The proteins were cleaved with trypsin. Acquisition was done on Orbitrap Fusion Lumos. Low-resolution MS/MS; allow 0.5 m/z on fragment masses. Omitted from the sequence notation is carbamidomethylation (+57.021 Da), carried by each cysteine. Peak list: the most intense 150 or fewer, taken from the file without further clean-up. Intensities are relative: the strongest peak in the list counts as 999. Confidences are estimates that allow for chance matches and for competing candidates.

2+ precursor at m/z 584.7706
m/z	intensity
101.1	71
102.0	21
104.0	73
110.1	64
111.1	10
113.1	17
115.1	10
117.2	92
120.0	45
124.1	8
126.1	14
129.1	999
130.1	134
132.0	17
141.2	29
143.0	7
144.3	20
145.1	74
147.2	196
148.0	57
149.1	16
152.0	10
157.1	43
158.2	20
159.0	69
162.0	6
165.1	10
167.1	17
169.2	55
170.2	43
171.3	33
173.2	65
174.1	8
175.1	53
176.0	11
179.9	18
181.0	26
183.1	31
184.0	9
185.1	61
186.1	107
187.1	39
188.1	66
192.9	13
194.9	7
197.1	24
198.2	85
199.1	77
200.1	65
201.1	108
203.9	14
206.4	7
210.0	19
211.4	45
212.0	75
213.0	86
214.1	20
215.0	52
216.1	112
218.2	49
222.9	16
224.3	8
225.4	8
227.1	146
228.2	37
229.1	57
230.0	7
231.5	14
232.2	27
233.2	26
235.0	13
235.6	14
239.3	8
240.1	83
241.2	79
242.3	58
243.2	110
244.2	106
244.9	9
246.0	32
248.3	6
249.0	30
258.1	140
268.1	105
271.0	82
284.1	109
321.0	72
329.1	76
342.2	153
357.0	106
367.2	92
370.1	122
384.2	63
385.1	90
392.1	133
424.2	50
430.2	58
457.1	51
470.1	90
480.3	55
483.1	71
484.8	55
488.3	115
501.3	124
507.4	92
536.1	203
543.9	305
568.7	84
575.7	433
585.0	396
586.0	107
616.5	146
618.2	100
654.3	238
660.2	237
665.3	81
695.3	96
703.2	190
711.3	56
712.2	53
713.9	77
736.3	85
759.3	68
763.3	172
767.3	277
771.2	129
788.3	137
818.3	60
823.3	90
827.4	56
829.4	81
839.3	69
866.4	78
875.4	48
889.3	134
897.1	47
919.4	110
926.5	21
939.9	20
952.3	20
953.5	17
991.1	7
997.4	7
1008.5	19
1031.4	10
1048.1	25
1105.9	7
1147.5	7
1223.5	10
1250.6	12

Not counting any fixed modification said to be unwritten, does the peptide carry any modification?
Yes, the following: oxidation on M6.

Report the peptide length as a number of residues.
Residues: 10.

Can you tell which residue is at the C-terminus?
Residue: lysine (K).

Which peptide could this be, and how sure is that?
1. QSSVLM(ox)DNMK (confident)

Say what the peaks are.
a1 = 101.1; imm(M) = 104.0; y1-H2O = 129.1; y1 = 147.2; a2 = 188.1; b2-H2O = 198.2; b2 = 216.1; b4-NH3 = 385.1; y3 = 392.1; y4 = 507.4; prec-H2O++ = 575.7; y5 = 654.3; b7-H2O = 759.3; y6 = 767.3; y7 = 866.4

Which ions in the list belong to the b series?
b2.

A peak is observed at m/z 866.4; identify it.
m/z 866.4 is due to y7, that is, the last 7 residues (VLMDNMK), charge 1+.